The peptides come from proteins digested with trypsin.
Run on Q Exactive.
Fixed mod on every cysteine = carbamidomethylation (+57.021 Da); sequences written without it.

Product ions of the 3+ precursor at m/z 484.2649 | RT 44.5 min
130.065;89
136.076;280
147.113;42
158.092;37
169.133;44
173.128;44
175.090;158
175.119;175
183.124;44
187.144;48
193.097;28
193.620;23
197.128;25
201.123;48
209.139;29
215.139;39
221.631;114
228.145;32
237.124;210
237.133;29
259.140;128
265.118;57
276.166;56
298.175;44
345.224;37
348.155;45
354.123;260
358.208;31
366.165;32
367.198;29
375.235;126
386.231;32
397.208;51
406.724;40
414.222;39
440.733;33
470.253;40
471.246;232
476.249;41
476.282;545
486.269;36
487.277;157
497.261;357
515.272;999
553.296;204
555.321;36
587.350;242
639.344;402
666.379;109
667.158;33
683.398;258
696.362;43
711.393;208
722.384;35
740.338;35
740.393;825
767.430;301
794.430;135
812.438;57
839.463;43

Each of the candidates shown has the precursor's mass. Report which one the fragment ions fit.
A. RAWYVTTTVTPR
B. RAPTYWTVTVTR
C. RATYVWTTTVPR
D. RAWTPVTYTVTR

D = RAWTPVTYTVTR. The b and y ion matches total 3 for A, 5 for B, 2 for C and 13 for D.

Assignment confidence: 0.99
Labelled peaks:
515.272  b4
740.393  y6
476.282  y4
639.344  y5
497.261  b4-H2O
136.076  Imm-Y
683.398  a6
237.124  TY-CO internal
711.393  b6
175.119  y1
487.277  a4
794.430  b7-H2O
259.140  y2-NH3
375.235  y3
265.118  TY internal
812.438  b7
276.166  y2
201.123  VT internal
348.155  TYT-H2O internal
169.133  PV-CO internal
298.175  TPV internal
173.128  VT-CO internal
839.463  y7
406.724  b7^2
414.222  b3
158.092  y1-NH3
722.384  y6-H2O
228.145  b2
366.165  TYT internal
386.231  a3
358.208  y3-NH3
197.128  PV internal
Looks chimeric with: AMTLGVSYK (2+, m/z 485.26): y1 147.113, y3 397.208, y5 553.296, y6 666.379, y7 767.430